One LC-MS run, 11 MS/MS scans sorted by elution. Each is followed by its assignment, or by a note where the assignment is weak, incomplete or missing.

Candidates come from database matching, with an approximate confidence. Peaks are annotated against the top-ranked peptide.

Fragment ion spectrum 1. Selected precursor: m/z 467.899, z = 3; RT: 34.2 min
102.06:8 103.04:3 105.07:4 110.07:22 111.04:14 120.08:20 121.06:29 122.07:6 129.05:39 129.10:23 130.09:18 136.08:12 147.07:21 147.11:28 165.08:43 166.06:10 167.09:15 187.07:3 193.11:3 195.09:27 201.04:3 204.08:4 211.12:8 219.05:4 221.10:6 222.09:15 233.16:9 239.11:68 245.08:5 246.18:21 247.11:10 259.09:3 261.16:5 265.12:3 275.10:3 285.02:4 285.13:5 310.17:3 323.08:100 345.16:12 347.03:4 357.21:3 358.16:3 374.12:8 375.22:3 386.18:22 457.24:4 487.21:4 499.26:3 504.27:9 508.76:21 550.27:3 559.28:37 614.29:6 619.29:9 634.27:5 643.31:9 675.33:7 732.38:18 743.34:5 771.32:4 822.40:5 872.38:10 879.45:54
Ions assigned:
y7	879.45
y9++	559.28
y1	147.11
y1-H2O	129.10
int(THF)	386.18
Imm-H	110.07
y8++	508.76
y2	246.18
Imm-F	120.08
y6	732.38
y1-NH3	130.09
y4	504.27
y5	619.29
Imm-E	102.06
int(DEE)	374.12
y3-H2O	357.21
int(LDE)	358.16
y3	375.22
y9-H2O++	550.27
int(THFL)	499.26
Peptide matches:
1. [Acetyl]-LETHFLDEEVK [0.90]
Formula: C63H96N14O22
Matched intensity: 37%
Taxon: Homo sapiens

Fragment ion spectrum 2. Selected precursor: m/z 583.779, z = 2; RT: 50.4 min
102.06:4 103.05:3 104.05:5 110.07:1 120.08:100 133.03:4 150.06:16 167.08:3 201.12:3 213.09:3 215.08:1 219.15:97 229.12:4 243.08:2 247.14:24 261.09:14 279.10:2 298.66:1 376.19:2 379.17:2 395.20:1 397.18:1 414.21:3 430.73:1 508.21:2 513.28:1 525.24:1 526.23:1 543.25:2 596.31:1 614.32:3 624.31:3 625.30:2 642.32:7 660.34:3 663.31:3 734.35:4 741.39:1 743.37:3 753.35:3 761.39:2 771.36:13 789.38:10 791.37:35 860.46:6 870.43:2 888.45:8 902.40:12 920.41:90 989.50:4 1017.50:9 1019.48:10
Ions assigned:
Imm-F	120.08
a2	219.15
y8	920.41
y7	791.37
b2	247.14
y1	150.06
y2-H2O	261.09
y8-H2O	902.40
b7	789.38
y9	1019.48
b9	1017.50
b8	888.45
a8	860.46
Imm-M	104.05
Imm-E	102.06
y6	734.35
a9	989.50
int(VE)	229.12
y5	663.31
int(VE-CO)	201.12
int(EGAR)	414.21
a7	761.39
y2	279.10
b3	376.19
b7++	395.20
Peptide matches:
1. FVEGAREVEM [0.99]
Formula: C50H79N13O17S
Matched intensity: 87%
Taxon: Homo sapiens

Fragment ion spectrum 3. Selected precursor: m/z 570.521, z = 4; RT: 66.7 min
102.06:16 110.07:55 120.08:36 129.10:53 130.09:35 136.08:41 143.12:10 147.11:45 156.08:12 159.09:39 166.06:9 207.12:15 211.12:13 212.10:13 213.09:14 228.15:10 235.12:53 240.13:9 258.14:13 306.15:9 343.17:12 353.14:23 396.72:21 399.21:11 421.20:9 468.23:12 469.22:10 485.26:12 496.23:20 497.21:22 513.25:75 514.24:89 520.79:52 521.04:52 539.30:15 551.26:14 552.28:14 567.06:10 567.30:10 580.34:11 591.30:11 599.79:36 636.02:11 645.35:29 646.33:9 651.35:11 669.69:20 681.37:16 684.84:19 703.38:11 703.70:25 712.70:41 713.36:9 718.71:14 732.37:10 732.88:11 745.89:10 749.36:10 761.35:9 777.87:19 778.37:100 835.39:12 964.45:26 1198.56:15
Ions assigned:
y6	778.37
b5	514.24
Imm-H	110.07
y1-H2O	129.10
int(PH)	235.12
y1	147.11
Imm-Y	136.08
Imm-W	159.09
y9++	599.79
y1-NH3	130.09
y7	964.45
b5-NH3	497.21
b5-H2O	496.23
y13++	777.87
y11++	684.84
Imm-E	102.06
int(PH-CO)	207.12
y9	1198.56
y4	552.28
y8++	551.26
y2-NH3	258.14
b2-NH3	211.12
int(NP)	212.10
b3	343.17
b2	228.15
y12++	749.36
int(PHW)	421.20
y6-NH3	761.35
b6++	306.15
Peptide matches:
1. ARN[Deamidated]GNPNGEGLPHWPEYNQK [0.50]
2. ARNGNPN[Deamidated]GEGLPHWPEYNQK [0.35]
3. ARNGN[Deamidated]PNGEGLPHWPEYNQK [0.10]
Same sequence; the site is what is uncertain.
Taxon: Homo sapiens

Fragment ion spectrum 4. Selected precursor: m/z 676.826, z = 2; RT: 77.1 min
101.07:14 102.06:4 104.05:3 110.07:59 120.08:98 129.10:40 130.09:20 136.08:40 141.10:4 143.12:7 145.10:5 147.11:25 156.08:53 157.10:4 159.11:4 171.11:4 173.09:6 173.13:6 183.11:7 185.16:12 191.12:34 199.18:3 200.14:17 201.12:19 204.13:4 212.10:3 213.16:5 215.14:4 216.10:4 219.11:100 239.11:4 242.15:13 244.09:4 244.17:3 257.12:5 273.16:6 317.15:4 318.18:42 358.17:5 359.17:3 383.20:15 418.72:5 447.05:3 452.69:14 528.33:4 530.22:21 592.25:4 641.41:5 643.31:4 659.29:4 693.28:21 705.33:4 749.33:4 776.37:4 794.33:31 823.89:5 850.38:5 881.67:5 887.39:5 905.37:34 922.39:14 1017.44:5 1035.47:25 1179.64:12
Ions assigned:
b2	219.11
Imm-F	120.08
Imm-H	110.07
y1	156.08
b3	318.18
Imm-Y	136.08
y8-NH3	905.37
a2	191.12
y7	794.33
y9	1035.47
y5	530.22
y6	693.28
y8-H2O++	452.69
Imm-Q	101.07
y8	922.39
int(LQ)	242.15
int(VL-CO)	185.16
int(AV-CO)	143.12
y3	358.17
y2	257.12
int(VL)	213.16
int(AV)	171.11
y2-H2O	239.11
Peptide matches:
1. FAVLQTYGDTTH [0.99]
Formula: C61H89N15O20
Matched intensity: 69%
Taxon: Homo sapiens

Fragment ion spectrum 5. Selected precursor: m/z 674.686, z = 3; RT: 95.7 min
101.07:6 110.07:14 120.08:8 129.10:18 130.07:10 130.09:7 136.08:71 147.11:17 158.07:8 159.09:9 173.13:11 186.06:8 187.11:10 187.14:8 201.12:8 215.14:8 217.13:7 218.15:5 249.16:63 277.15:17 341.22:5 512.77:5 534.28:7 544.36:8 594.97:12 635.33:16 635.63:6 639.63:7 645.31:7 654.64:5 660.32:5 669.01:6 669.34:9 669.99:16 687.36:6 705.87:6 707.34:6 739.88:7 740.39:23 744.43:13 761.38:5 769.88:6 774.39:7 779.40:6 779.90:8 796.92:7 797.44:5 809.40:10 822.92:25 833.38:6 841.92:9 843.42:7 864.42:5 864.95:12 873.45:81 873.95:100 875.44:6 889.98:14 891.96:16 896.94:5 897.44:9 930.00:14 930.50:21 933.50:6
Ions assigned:
y14++ 13C	873.95
y14++	873.45
Imm-Y	136.08
a2	249.16
y13++	822.92
y7	930.50
y1-H2O	129.10
y1	147.11
b2	277.15
y15++	930.00
y6	744.43
y14-NH3++	864.95
precursor-NH3+++ 13C	669.34
Imm-W	159.09
y4	544.36
int(LT)	215.14
y12++ 13C	779.90
int(LT-CO)	187.14
y1-NH3	130.09
Imm-Q	101.07
y12++	779.40
precursor-NH3+++	669.01
b7	864.42
Peptide matches:
1. YLTSENRDIWAELRQK [0.99]
Formula: C89H140N26O28
Matched intensity: 60%
Taxon: Homo sapiens

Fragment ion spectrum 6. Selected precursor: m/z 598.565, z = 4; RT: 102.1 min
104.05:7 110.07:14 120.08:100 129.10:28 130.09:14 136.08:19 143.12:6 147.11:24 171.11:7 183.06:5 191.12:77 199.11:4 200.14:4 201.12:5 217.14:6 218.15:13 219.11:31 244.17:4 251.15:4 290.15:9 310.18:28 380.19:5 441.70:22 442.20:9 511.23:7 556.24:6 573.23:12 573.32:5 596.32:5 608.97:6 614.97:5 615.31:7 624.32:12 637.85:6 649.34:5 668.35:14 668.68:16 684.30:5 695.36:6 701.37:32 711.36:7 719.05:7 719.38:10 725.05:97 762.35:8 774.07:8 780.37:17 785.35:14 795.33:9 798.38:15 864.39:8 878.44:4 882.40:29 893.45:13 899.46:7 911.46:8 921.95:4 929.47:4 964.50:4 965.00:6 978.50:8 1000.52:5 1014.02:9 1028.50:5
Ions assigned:
Imm-F	120.08
y19+++	725.05
a2	191.12
y18+++	701.37
b2	219.11
y1-H2O	129.10
y1	147.11
Imm-Y	136.08
Imm-H	110.07
y1-NH3	130.09
y2	218.15
b3	290.15
y20+++	774.07
int(AV)	171.11
y11++	637.85
int(AV-CO)	143.12
y12++	695.36
y2-NH3	201.12
y10++	573.32
y2-H2O	200.14
Peptide matches:
1. AFAVSRLEQDEYALRSHSLAK [0.90]
Formula: C105H167N31O33
Matched intensity: 56%
Taxon: Homo sapiens

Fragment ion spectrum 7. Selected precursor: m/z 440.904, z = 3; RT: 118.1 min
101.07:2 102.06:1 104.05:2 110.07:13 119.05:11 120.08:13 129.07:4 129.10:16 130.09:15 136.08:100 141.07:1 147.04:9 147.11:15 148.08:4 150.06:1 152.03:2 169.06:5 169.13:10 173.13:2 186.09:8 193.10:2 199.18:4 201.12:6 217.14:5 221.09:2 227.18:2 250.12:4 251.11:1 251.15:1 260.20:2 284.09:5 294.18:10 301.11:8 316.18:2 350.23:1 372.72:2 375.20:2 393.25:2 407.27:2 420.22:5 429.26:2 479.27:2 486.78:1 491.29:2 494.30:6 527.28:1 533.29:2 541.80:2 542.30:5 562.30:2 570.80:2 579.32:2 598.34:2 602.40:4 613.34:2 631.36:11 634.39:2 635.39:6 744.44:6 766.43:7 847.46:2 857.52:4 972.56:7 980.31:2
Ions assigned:
Imm-Y	136.08
y1-H2O	129.10
y1	147.11
y1-NH3	130.09
Imm-F	120.08
Imm-H	110.07
y5	631.36
y2	294.18
int(GQ)	186.09
int(GQD)	301.11
y8	972.56
y6	744.44
y4	494.30
int(TV)	201.12
y9-NH3++	542.30
int(LL-CO)	199.18
y7	857.52
a2	193.10
b2	221.09
y9-H2O++	541.80
Imm-Q	101.07
y10++	579.32
y6++	372.72
y5-H2O	613.34
y7++	429.26
y3	393.25
int(TV-CO)	173.13
y10-NH3++	570.80
y5++	316.18
int(LL)	227.18
y8++	486.78
int(LH)	251.15
Peptide matches:
1. YGQDLLHTVFK [0.99]
Formula: C62H93N15O17
Matched intensity: 71%
Taxon: Homo sapiens

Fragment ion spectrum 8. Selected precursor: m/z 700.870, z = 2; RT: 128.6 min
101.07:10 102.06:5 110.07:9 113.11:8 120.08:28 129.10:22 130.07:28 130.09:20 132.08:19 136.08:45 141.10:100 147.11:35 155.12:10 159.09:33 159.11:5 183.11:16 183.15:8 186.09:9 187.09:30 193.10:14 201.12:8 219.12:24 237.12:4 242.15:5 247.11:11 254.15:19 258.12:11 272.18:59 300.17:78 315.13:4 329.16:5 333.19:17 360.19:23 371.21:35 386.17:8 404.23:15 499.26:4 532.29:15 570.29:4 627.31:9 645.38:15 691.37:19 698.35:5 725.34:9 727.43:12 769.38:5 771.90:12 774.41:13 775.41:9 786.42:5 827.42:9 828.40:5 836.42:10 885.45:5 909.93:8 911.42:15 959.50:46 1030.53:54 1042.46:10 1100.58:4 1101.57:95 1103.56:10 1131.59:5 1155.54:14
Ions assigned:
y10	1101.57
b2	300.17
a2	272.18
y9	1030.53
y8	959.50
y1	147.11
b3	371.21
Imm-W	159.09
y1-H2O	129.10
y1-NH3	130.09
y2	333.19
y5	645.38
y4	532.29
y3	404.23
y6	774.41
int(WA)	258.12
Imm-Q	101.07
int(GQ)	186.09
int(AGQE)	386.17
y7-NH3	885.45
int(WAA)	329.16
Imm-E	102.06
int(LQ)	242.15
int(GQE)	315.13
Peptide matches:
1. LWAAGQELQAWK [0.99]
Formula: C66H97N17O17
Matched intensity: 51%
Taxon: Homo sapiens

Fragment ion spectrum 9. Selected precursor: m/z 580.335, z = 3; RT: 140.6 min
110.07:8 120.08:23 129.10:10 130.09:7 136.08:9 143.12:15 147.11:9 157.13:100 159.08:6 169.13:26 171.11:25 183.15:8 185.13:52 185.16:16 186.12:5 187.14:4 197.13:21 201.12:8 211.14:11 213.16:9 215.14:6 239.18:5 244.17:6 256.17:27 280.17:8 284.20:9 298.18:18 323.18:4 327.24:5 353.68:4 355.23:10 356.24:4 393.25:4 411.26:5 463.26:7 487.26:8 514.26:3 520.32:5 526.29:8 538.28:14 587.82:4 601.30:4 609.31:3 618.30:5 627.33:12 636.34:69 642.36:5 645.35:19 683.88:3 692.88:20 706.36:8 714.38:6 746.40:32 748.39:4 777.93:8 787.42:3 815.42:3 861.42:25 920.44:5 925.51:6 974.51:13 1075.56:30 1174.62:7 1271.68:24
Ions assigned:
a2	157.13
y11++	636.34
b2	185.13
y6	746.40
y9	1075.56
b3	256.17
int(PV-CO)	169.13
int(AV)	171.11
y7	861.42
y11	1271.68
int(PV)	197.13
y12++	692.88
y5	645.35
int(PVT)	298.18
int(VL-CO)	185.16
int(AV-CO)	143.12
y9++	538.28
y8	974.51
y11-H2O++	627.33
int(LP)	211.14
b4	355.23
y1-H2O	129.10
int(VL)	213.16
y1	147.11
int(IAV)	284.20
int(PVTLD)	526.29
y14++	777.93
int(VT)	201.12
int(LP-CO)	183.15
int(PVT-H2O)	280.17
y10	1174.62
y1-NH3	130.09
int(TL)	215.14
int(LPVT)	411.26
a4	327.24
y10++	587.82
y5++	323.18
int(TL-CO)	187.14
y12-H2O++	683.88
Peptide matches:
1. AIAVLPVTLDTPMNRK [0.99]
Formula: C77H135N21O22S
Matched intensity: 82%
Taxon: Homo sapiens

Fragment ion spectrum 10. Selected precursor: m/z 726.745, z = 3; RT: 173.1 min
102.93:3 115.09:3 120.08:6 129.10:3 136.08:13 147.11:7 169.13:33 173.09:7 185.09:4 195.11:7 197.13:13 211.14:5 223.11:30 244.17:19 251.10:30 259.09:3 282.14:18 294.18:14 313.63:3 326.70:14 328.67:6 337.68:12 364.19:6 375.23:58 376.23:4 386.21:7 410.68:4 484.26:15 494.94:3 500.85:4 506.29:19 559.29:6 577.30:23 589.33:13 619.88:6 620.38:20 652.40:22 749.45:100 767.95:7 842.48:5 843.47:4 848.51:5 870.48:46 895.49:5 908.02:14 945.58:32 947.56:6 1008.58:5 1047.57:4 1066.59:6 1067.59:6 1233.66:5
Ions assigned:
y7	749.45
y7++	375.23
int(PV-CO)	169.13
y9	945.58
b2	251.10
a2	223.11
int(PPSPPT)	577.30
y6	652.40
y2	244.17
int(PPS)	282.14
int(PPV)	294.18
y6++	326.70
y18++	908.02
int(PV)	197.13
Imm-Y	136.08
int(PPTPPV)	589.33
y1	147.11
int(PP)	195.11
y12++	619.88
b3	364.19
b12	1233.66
int(IP)	211.14
y1-H2O	129.10
Peptide matches:
1. SYIPPSPPTPPVPVPPPTLPK [0.90]
Formula: C106H164N22O27
Matched intensity: 68%
Taxon: Homo sapiens

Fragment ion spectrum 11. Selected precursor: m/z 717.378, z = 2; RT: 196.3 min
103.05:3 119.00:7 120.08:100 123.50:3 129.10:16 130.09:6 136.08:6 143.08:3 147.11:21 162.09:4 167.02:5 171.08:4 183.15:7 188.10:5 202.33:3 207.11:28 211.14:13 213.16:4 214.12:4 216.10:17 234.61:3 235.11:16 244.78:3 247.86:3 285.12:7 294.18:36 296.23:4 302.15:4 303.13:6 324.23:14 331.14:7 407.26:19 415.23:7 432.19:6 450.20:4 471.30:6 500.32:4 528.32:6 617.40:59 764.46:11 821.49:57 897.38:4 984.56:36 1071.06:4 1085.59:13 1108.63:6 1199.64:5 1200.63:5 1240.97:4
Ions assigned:
Imm-F	120.08
y5	617.40
y7	821.49
y8	984.56
y2	294.18
a2	207.11
y1	147.11
y3	407.26
int(NT)	216.10
b2	235.11
y1-H2O	129.10
int(PII)	324.23
y9	1085.59
int(PI)	211.14
y6	764.46
int(SNT-H2O)	285.12
b3-H2O	331.14
int(GFPI)	415.23
int(PI-CO)	183.15
Imm-Y	136.08
int(SNT)	303.13
b4-H2O	432.19
int(FPII)	471.30
y1-NH3	130.09
int(NT-CO)	188.10
y10 13C	1200.63
y10	1199.64
b4	450.20
int(GFP)	302.15
b8-NH3	897.38
Peptide matches:
1. FSNTYGFPIIFK [0.99]
Formula: C72H100N14O17
Matched intensity: 88%
Taxon: Homo sapiens

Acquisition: The sample was prepared from Homo sapiens. Recorded for this sample: method: Q Exactive, LC-MS/MS. Fragmentation mode: HCD.